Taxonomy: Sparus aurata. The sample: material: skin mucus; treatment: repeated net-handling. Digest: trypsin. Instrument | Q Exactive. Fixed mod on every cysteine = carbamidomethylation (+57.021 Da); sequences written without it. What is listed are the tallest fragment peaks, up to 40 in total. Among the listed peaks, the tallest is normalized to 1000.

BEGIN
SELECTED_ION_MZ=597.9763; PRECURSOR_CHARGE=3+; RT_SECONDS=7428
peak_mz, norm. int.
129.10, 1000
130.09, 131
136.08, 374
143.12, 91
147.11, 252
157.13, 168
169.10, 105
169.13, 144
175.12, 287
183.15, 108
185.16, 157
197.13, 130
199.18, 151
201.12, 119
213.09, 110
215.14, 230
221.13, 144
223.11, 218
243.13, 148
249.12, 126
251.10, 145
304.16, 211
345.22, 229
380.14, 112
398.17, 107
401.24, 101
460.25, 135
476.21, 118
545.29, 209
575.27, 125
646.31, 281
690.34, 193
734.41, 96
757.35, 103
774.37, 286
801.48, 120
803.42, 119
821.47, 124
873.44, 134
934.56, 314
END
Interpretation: LEYVTELAVQADDGLR (confident, 99%)
Molecular formula: C78H126N20O28; Mass error: +1.1 ppm; Share of listed intensity explained: 31%; Backbone bonds with an ion: 8 of 15; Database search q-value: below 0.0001
Fragment ions: 136.08 -> immonium Y, 175.12 -> y1, 215.14 -> a2, 243.13 -> b2, 345.22 -> y3, 460.25 -> y4, 575.27 -> y5, 646.31 -> y6, 757.35 -> y7-NH3, 774.37 -> y7, 873.44 -> y8